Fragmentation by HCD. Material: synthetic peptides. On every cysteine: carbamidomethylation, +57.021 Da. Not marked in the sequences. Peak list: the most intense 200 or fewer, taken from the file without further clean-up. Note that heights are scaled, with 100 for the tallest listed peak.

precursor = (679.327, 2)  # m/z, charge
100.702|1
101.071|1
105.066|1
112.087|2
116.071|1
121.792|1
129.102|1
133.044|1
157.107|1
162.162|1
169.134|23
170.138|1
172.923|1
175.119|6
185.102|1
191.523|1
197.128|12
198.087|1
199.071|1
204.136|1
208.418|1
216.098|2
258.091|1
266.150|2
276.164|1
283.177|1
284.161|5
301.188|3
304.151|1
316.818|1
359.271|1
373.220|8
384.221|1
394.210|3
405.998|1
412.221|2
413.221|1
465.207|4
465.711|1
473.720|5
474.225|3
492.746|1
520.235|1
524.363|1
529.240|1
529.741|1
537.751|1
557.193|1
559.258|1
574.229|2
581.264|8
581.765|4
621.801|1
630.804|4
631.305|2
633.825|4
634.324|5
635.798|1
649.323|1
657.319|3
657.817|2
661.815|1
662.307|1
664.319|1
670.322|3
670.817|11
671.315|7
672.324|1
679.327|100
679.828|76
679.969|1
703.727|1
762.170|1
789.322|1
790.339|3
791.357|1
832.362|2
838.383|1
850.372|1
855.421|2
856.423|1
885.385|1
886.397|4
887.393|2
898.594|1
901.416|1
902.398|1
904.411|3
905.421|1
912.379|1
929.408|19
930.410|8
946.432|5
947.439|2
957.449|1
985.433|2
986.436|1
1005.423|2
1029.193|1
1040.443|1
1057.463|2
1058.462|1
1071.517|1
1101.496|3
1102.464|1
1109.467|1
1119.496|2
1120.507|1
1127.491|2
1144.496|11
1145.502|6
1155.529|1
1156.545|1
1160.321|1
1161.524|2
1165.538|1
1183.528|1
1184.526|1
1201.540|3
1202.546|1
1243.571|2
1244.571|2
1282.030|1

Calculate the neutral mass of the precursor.
M = (m/z − 1.00728) × 2 = 1356.639 Da.

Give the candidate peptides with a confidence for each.
1. PVSQPCCRPTR [high]

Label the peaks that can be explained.
y1 175.119
y2 276.164
y3 373.220
y7 946.432
y7^2 473.720
y8^2 537.751
y9 1161.524
y9^2 581.264
y10^2 630.804
b2 197.128
b3 284.161
b4 412.221
b8 985.433
b10 1183.528
y1-H2O 157.107
y6-NH3 832.362
y7-NH3 929.408
y7-NH3^2 465.207
y8-NH3 1057.463
y8-NH3^2 529.240
y9-NH3 1144.496
y10-NH3 1243.571
y10-H2O^2 621.801
b3-H2O 266.150
b4-H2O 394.210
b10-H2O 1165.538
a2 169.134
a4 384.221
parent-H2O^2 670.322
parent-NH3^2 670.817
parent^2 679.327
int. SQ-H2O 198.087
int. SQ 216.098
int. PC 258.091
imm(Q) 101.071
imm(R-NH3) 112.087
imm(C(cam)) 133.044
a2 isotope 170.138
b4 isotope 413.221
y7-NH3^2 isotope 465.711
y7^2 isotope 474.225
y8-NH3^2 isotope 529.741
y9^2 isotope 581.765
y10^2 isotope 631.305
parent-NH3^2 isotope 671.315
parent^2 isotope 679.828
y7-NH3 isotope 930.410
y7 isotope 947.439
b8 isotope 986.436
y8-NH3 isotope 1058.462
y9-NH3 isotope 1145.502
b10 isotope 1184.526
y10-NH3 isotope 1244.571